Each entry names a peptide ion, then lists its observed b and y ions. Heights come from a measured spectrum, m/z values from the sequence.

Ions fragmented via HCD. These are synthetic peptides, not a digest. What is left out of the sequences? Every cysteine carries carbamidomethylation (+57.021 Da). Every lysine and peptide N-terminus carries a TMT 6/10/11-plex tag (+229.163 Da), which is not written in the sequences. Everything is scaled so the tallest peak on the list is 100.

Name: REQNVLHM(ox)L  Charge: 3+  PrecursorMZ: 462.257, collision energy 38
<pre>
{132.102, 3} (y1)
{193.639, 1} (b1 2+)
{258.161, 1} (b2 2+)
{279.137, 5} (y2)
{322.190, 1} (b3 2+)
{379.211, 29} (b4 2+)
{416.196, 2} (y3)
{428.746, 72} (b5 2+)
{485.288, 100} (b6 2+)
{515.314, 2} (b2)
{553.817, 13} (b7 2+)
{757.415, 3} (b4)
{856.484, 7} (b5)
{969.568, 10} (b6)
</pre>

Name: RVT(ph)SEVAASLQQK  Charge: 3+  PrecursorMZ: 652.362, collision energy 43
<pre>
{193.639, 20} (b1 2+)
{243.174, 5} (b2 2+)
{333.681, 14} (b3 2+)
{376.276, 100} (y1)
{377.197, 3} (b4 2+)
{386.271, 18} (b1)
{441.718, 49} (b5 2+)
{485.340, 5} (b2)
{487.795, 2} (y7 2+)
{491.252, 25} (b6 2+)
{504.334, 65} (y2)
{526.771, 16} (b7 2+)
{562.289, 4} (b8 2+)
{632.393, 36} (y3)
{745.477, 11} (y4)
{832.509, 11} (y5)
{882.428, 2} (b5)
{903.546, 6} (y6)
{974.583, 5} (y7)
{1052.534, 1} (b7)
{1073.652, 2} (y8)
</pre>

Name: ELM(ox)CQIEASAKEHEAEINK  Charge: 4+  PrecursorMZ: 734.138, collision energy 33
<pre>
{359.213, 5} (b1)
{376.276, 18} (y1)
{472.297, 15} (b2)
{490.319, 51} (y2)
{519.300, 3} (y9 3+)
{535.296, 11} (y7 2+)
{571.989, 8} (y11 3+)
{595.668, 16} (y12 3+)
{603.403, 34} (y3)
{619.332, 54} (b3)
{638.683, 20} (y13 3+)
{668.009, 16} (b13 3+)
{676.377, 7} (y14 3+)
{711.024, 49} (b14 3+)
{732.445, 31} (y4)
{777.717, 43} (b16 3+)
{779.363, 13} (b4)
{803.482, 39} (y5)
{813.964, 16} (y10 2+)
{815.412, 13} (b17 3+)
{857.480, 43} (y11 2+)
{868.460, 7} (b11 2+)
{892.999, 62} (y12 2+)
{907.422, 33} (b5)
{932.525, 18} (y6)
{932.981, 15} (b12 2+)
{957.520, 100} (y13 2+)
{1014.062, 31} (y14 2+)
{1020.506, 7} (b6)
{1069.584, 10} (y7)
{1198.627, 3} (y8)
</pre>

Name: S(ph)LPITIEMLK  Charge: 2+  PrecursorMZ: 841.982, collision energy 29
<pre>
{376.276, 57} (y1)
{397.169, 73} (b1)
{489.360, 21} (y2)
{510.253, 28} (b2)
{620.400, 32} (y3)
{720.389, 16} (b4)
{749.443, 33} (y4)
{862.527, 16} (y5)
{963.575, 25} (y6)
{1063.564, 7} (b7)
{1173.711, 100} (y8)
{1286.796, 32} (y9)
{1307.688, 10} (b9)
</pre>

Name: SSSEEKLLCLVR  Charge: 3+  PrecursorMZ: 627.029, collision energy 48
<pre>
{175.119, 100} (y1)
{274.187, 10} (y2)
{317.202, 19} (b1)
{387.271, 11} (y3)
{404.234, 12} (b2)
{491.266, 13} (b3)
{547.302, 11} (y4)
{553.808, 67} (b6 2+)
{565.868, 1} (y7 2+)
{610.350, 33} (b7 2+)
{620.309, 22} (b4)
{630.389, 2} (y8 2+)
{660.386, 10} (y5)
{666.892, 13} (b8 2+)
{738.426, 2} (y10 2+)
{746.908, 3} (b9 2+)
{749.352, 18} (b5)
{773.470, 7} (y6)
{781.942, 2} (y11 2+)
</pre>

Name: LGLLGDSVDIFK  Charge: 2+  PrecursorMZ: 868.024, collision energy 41
<pre>
{343.254, 57} (b1)
{376.276, 70} (y1)
{400.276, 100} (b2)
{513.360, 89} (b3)
{523.344, 61} (y2)
{626.444, 33} (b4)
{636.428, 57} (y3)
{683.465, 11} (b5)
{751.455, 20} (y4)
{798.492, 52} (b6)
{850.524, 6} (y5)
{885.524, 17} (b7)
{937.556, 19} (y6)
{984.593, 6} (b8)
{1052.583, 3} (y7)
{1099.620, 43} (b9)
{1109.604, 12} (y8)
{1212.704, 6} (b10)
{1222.688, 6} (y9)
{1335.772, 1} (y10)
{1359.772, 2} (b11)
{1392.794, 4} (y11)
</pre>

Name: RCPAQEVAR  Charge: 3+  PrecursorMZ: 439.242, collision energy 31
<pre>
{175.119, 69} (y1)
{193.639, 8} (b1 2+)
{246.156, 5} (y2)
{273.655, 25} (b2 2+)
{345.224, 37} (y3)
{357.700, 8} (b4 2+)
{386.271, 5} (b1)
{421.729, 31} (b5 2+)
{474.267, 49} (y4)
{486.250, 100} (b6 2+)
{535.784, 61} (b7 2+)
{571.303, 54} (b8 2+)
{602.326, 57} (y5)
{673.363, 14} (y6)
{714.392, 6} (b4)
{770.416, 39} (y7)
{930.446, 5} (y8)
{971.493, 4} (b6)
</pre>

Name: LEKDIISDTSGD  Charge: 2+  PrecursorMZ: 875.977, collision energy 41
<pre>
{134.045, 15} (y1)
{191.066, 25} (y2)
{278.098, 15} (y3)
{343.254, 45} (b1)
{472.297, 65} (b2)
{585.879, 35} (b6 2+)
{629.395, 15} (b7 2+)
{686.908, 100} (b8 2+)
{944.582, 40} (b4)
{1057.666, 10} (b5)
</pre>

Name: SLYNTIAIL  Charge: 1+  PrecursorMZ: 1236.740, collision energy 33
<pre>
{317.202, 20} (b1)
{430.286, 35} (b2)
{593.350, 37} (b3)
{707.393, 50} (b4)
{808.440, 86} (b5)
{920.545, 2} (y8)
{921.524, 72} (b6)
{992.561, 100} (b7)
{1105.646, 34} (b8)
</pre>

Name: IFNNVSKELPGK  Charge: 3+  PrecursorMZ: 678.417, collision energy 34
<pre>
{343.254, 47} (b1)
{376.276, 49} (y1)
{433.297, 10} (y2)
{490.323, 16} (b2)
{530.350, 100} (y3)
{604.366, 9} (b3)
{608.887, 12} (y7 2+)
{643.434, 22} (y4)
{658.421, 6} (y8 2+)
{695.908, 21} (b8 2+)
{715.443, 20} (y9 2+)
{718.409, 16} (b4)
{752.450, 10} (b9 2+)
{772.477, 17} (y5)
{817.477, 9} (b5)
{845.998, 13} (y11 2+)
{904.509, 8} (b6)
{1216.767, 9} (y7)
</pre>

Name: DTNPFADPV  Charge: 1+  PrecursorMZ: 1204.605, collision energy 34
<pre>
{215.139, 10} (y2)
{330.166, 3} (y3)
{345.197, 30} (b1)
{446.245, 25} (b2)
{560.288, 87} (b3)
{645.324, 7} (y6)
{657.341, 23} (b4)
{759.367, 2} (y7)
{804.409, 37} (b5)
{875.446, 24} (b6)
{990.473, 100} (b7)
{1087.526, 2} (b8)
</pre>